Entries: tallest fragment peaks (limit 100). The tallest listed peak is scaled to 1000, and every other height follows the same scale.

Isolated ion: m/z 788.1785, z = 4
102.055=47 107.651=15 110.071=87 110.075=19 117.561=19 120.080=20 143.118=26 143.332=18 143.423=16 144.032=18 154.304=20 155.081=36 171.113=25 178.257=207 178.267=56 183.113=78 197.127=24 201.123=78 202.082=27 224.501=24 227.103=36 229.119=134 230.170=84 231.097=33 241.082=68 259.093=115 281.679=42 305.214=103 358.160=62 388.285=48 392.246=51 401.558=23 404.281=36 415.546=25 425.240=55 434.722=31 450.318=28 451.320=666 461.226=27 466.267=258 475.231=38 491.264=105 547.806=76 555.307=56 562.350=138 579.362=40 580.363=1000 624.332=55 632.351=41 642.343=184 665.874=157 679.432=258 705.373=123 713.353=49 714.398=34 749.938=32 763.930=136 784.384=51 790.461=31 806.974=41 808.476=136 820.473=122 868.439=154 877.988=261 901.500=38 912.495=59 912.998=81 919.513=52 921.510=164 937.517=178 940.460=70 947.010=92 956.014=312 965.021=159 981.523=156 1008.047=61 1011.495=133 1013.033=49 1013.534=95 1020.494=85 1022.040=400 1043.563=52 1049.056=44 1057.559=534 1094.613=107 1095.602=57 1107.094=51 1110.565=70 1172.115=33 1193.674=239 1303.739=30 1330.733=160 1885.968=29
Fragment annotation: y(1) +K[+304.2071] 451.320 | y(2) +E 580.363 | y(3) +V 679.432 | y(4) +E 808.476 | y(5) +E 937.517 | b(1) +[+304.2071]-S 392.246 | b(2) +Y 555.307 | b(3) +S 642.343 | b(5) +PE 868.439 | b(6) +L 981.523 | b(7) +I 1094.613 | b(8) +V 1193.674 | b(9) +H 1330.733 | b(9)^2 665.874 | b(10)^2 +P 714.398 | b(11)^2 +V 763.930 | b(12)^2 +L 820.473 | b(13)^2 +D 877.988 | b(14)^2 +S 921.510 | b(15)^2 +S 965.021 | b(16)^2 +N 1022.040 | b(17)^2 +A 1057.559 | b(18)^2 +V 1107.094 | y(2)-H2O 562.350 | y(2)-H2O^2 281.679 | y(4)-H2O 790.461 | y(5)-H2O 919.513 | b(3)-H2O 624.332 | b(14)-H2O^2 912.495 | b(15)-H2O^2 956.014 | b(16)-H2O^2 1013.033 | b(16)-NH3^2 1013.534 | b(17)-NH3^2 1049.056 | int AV-CO 143.118 | int AV 171.113 | int PV 197.127 | int LD-CO 201.123 | int SN 202.082 | int PE 227.103 | int LD 229.119 | int EE-CO 231.097 | int EE-H2O 241.082 | int EE 259.093 | int VEE 358.160 | int PVLD 425.240 | immonium E 102.055 | immonium H 110.071 | intact tag 305.214 | b(14)-H2O^2 iso1 912.998
Possible peptides:
#1 [+304.2071]-SYSPELIVHPVLDSSNAVEEVEK[+304.2071]: 0.99
Molecular formula: C128[13C]14H227N29[15N]4O46
Calculated mass: 3148.6789 Da
Cleavages seen: 21 of 22
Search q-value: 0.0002
Protein's organism: Mus musculus
Stretches of unproven order: P4-E5

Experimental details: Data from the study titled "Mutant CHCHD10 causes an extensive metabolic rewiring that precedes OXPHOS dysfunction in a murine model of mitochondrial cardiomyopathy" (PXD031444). Source species: Mus musculus. Sample details: material: heart. Proteins were digested with trypsin. Which instrument and fragmentation? Orbitrap Fusion Lumos and HCD.